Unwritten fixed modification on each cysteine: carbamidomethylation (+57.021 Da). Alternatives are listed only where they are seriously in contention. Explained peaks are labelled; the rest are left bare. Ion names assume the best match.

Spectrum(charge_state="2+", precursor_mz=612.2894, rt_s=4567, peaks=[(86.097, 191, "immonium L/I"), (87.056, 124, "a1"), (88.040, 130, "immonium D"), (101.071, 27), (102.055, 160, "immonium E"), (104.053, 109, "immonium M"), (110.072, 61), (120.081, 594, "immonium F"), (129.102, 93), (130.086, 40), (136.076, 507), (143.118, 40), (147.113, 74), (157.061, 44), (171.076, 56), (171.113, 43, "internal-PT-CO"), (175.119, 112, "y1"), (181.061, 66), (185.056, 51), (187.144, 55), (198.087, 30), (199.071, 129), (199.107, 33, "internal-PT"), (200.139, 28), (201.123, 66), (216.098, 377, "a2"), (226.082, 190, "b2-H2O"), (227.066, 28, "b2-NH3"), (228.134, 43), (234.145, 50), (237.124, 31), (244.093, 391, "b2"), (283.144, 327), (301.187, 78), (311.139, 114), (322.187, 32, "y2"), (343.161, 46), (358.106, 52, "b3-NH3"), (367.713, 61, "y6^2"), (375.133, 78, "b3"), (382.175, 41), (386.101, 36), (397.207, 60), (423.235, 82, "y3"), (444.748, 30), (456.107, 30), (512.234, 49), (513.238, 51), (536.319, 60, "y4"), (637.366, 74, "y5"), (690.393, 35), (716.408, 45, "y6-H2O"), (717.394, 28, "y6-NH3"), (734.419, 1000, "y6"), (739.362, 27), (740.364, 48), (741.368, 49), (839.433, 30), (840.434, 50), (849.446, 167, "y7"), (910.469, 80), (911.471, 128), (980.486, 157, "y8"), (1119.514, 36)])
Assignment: NEMDPTLTFR
Confidence: firm, 99%
Formula: C52H82N14O18S
Calculated monoisotopic mass: 1222.5652 Da
Explained intensity: 60%
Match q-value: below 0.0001
Protein: Succinate dehydrogenase [ubiquinone] iron-sulfur subunit, mitochondrial (sdhb, A0A8C4EEV7)
Residues: 87-96
Taxon: Dicentrarchus labrax
Precursor neutral mass: 1222.564 Da

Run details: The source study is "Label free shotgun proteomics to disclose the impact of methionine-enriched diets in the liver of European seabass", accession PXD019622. The analysed material came from Dicentrarchus labrax. Liver protein extracted in urea/thiourea/CHAPS, 2-D cleanup, SP3 preparation, Trypsin/LysC digestion; nanoLC on 50 cm C18 EASY-Spray column coupled to Q Exactive, positive DDA top-10 HCD; TOP3 precursor-intensity label-free quantification. Peptides were generated by digestion with trypsin. Instrument = Q Exactive.